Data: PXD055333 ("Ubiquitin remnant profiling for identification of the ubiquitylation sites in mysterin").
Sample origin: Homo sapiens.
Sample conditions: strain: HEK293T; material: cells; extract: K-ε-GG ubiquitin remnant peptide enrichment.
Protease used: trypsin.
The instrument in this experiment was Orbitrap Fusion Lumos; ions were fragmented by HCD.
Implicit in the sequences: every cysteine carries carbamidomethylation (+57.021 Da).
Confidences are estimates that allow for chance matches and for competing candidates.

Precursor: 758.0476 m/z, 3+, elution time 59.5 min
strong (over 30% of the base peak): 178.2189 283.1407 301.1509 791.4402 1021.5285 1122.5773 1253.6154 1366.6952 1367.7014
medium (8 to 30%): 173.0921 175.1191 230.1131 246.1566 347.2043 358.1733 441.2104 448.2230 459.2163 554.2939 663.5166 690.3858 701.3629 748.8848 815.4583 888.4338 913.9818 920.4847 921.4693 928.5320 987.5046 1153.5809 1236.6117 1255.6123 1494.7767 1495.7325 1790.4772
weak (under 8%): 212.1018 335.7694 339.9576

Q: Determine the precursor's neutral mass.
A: 2271.121 Da, i.e. (m/z − 1.00728) × 3.

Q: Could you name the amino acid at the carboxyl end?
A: Arginine, written R.

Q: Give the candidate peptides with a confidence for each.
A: ATQFTGATGAIMTTETTK[+114.0429]TAR
Estimated probability: 99%

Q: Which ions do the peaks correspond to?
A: 173.0921 b2 | 175.1191 y1 | 212.1018 internal TQ-18 | 230.1131 internal TQ | 246.1566 y2 | 283.1407 b3-18 | 301.1509 b3 | 347.2043 y3 | 448.2230 b4 | 690.3858 y5 | 791.4402 y6 | 920.4847 y7 | 1021.5285 y8 | 1122.5773 y9 | 1253.6154 y10 | 1366.6952 y11 | 1367.7014 y11 iso1

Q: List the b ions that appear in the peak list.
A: b2, b3 and b4.

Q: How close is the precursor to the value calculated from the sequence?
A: We calculate m/z 758.0461, so the error is +2.0 ppm.